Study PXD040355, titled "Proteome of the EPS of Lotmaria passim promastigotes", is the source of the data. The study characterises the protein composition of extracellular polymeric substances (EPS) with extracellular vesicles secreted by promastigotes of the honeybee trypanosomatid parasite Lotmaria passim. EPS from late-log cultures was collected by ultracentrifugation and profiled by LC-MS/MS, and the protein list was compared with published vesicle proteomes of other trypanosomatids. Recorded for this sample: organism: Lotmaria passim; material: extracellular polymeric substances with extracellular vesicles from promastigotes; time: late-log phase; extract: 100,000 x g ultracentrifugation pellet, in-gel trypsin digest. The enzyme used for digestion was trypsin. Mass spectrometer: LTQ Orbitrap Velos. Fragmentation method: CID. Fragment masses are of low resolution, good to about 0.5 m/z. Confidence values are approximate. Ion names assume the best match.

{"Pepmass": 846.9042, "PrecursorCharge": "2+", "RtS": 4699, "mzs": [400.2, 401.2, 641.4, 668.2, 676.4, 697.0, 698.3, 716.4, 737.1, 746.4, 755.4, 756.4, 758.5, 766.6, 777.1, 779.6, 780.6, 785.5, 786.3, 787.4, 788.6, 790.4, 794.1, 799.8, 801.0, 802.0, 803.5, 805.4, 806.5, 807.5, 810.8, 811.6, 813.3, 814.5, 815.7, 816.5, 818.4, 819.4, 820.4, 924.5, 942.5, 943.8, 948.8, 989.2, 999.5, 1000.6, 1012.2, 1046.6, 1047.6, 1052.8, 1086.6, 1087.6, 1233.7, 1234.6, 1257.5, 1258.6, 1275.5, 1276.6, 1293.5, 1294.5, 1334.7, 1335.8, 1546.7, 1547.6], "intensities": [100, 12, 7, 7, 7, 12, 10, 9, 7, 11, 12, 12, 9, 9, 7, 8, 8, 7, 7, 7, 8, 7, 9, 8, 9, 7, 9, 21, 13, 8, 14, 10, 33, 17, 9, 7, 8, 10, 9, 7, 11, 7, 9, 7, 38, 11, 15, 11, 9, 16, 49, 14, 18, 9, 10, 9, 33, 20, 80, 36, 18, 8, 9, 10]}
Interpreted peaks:
400.2,y4
401.2,y4 iso1
641.4,y6
676.4,b7-H2O
756.4,y7
813.3,y8
814.5,y8 iso1
818.4,y16++
924.5,y9-H2O
942.5,y9
999.5,y10
1000.6,y10 iso1
1086.6,y11
1087.6,y11 iso1
1233.7,y12
1234.6,y12 iso1
1275.5,b13-H2O
1293.5,b13
1294.5,b13 iso1
1334.7,y13
1335.8,y13 iso1
1546.7,b16
1547.6,b16 iso1
Suggested sequence: GDSVTFSGEGDQIPGVK (confidence 99%)
Modified residues: none; Molecular formula: C72H113N19O28; Calculated mass: 1691.8002 Da; Precursor mass error: -3.8 ppm; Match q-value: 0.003; Stretches of unproven order: D2-V4, Q12-I13, P14-V16